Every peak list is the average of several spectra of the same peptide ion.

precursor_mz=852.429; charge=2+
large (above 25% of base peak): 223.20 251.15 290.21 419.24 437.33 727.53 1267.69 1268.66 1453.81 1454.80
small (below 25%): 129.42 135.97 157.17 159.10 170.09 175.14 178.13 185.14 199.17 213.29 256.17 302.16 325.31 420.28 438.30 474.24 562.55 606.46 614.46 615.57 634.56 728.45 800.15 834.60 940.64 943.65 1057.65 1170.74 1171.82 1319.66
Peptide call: HIWPLNSEGPVSPDR
How sure: 0.99
Modified residues: none | Formula: C76H114N22O23 | Monoisotopic mass: 1702.8427 Da | Share of listed intensity explained: 75% | Order taken from the database: H1-I2, S7-V11, S12-P13
Peak assignments:
- y1 +R, 175.14
- y2 +D, 290.21
- y4 +SP, 474.24
- y9, 943.65
- y10 +N, 1057.65
- y11 +L, 1170.74
- y12 +P, 1267.69
- y12(2+), 634.56
- y13 +W, 1453.81
- b2 +HI, 251.15
- b3 +W, 437.33
- y1-H2O, 157.17
- b3-H2O, 419.24
- a2, 223.20
- y7 or y13(2+), 727.53
- immonium W, 159.10
- b3-H2O iso1, 420.28
- y12 iso1, 1268.66
- y13 iso1, 1454.80

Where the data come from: The sample under study is from Zea mays. Precursors were fragmented using HCD. The fragment scans are low resolution (about ±0.5 m/z).